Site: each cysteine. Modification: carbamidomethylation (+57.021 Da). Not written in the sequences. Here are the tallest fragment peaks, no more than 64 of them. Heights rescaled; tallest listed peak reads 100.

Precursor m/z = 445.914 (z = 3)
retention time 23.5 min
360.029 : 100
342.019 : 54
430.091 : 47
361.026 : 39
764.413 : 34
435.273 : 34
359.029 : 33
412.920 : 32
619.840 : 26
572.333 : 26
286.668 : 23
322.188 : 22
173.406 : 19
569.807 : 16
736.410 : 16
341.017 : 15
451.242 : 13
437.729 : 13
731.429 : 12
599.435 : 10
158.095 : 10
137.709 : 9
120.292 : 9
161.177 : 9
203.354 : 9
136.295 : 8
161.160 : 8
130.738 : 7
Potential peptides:
#1 PDRPGVAAHIFR - moderate, 80%
Measured neutral mass: 1334.720 Da
Assigned peaks:
mz,ion
764.41,b8
435.27,y3
619.84,y11^2+
572.33,y4
286.67,y4^2+
322.19,y2
736.41,a8
451.24,b9^2+
158.10,y1-NH3

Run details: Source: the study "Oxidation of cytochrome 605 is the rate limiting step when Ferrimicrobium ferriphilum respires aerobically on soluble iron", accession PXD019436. The sample material stems from Ferrimicrobium acidiphilum DSM 19497. Sample conditions: strain: DSM 19497; material: cells. The peptides result from digestion with trypsin. Recorded with HCD fragmentation (instrument: Orbitrap Fusion).